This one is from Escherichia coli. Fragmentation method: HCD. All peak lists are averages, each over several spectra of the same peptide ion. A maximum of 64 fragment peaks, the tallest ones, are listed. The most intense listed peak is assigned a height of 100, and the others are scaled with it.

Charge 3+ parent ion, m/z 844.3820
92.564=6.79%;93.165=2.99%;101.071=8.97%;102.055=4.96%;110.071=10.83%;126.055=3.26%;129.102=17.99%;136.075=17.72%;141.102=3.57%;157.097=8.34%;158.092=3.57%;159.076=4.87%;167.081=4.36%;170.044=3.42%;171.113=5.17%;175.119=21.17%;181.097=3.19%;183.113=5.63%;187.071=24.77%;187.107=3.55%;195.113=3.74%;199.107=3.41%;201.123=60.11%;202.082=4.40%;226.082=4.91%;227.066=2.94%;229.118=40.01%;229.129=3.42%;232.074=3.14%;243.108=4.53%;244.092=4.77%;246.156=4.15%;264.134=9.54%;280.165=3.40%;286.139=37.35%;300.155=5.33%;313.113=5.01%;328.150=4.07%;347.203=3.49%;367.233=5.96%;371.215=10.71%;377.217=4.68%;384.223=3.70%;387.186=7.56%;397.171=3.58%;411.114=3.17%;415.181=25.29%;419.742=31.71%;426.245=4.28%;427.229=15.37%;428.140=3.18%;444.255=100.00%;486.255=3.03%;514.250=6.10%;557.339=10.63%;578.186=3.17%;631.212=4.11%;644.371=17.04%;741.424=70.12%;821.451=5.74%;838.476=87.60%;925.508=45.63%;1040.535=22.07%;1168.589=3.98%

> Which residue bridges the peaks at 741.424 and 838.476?
Difference 97.052, in line with proline (P) (residue mass 97.053).

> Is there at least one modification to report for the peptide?
Nope.

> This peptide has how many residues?
Length: 25 residues.

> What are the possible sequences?
1) DLGEVSGDSCQASNQDSPPSIPTAR (confidence 99%)

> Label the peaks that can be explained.
y4 = 444.255; y8 = 838.476; y7 = 741.424; a2 = 201.123; y9 = 925.508; b2 = 229.118; b3 = 286.139; y8^2 = 419.742; b4 = 415.181; internal GE = 187.071; y10 = 1040.535; y1 = 175.119; y6 = 644.371; y4-17 = 427.229; y7^2 = 371.215; y5 = 557.339; imm Q = 101.071; a4 = 387.186; b5 = 514.250; y8-17 = 821.451; internal LGE = 300.155; internal LG = 171.113; imm E = 102.055; internal AS = 159.076; internal QD = 244.092; internal NQ = 243.108; internal SN = 202.082; y4-18 = 426.245; y2 = 246.156; y11 = 1168.589; internal PP = 195.113; b4-18 = 397.171; y1-17 = 158.092; internal VS = 187.107; y3 = 347.203; y2-17 = 229.129; internal PT = 199.107; internal PT-18 = 181.097; internal CQ = 232.074; a5 = 486.255

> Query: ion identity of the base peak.
m/z 444.255 is y4: the last 4 residues (PTAR), charge 1+.

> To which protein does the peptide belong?
Outer membrane lipoprotein RcsF (rcsF, P69411), residues 65 to 89.

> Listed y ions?
y1, y2, y3, y4, y5, y6, y7, y8, y9, y10 and y11.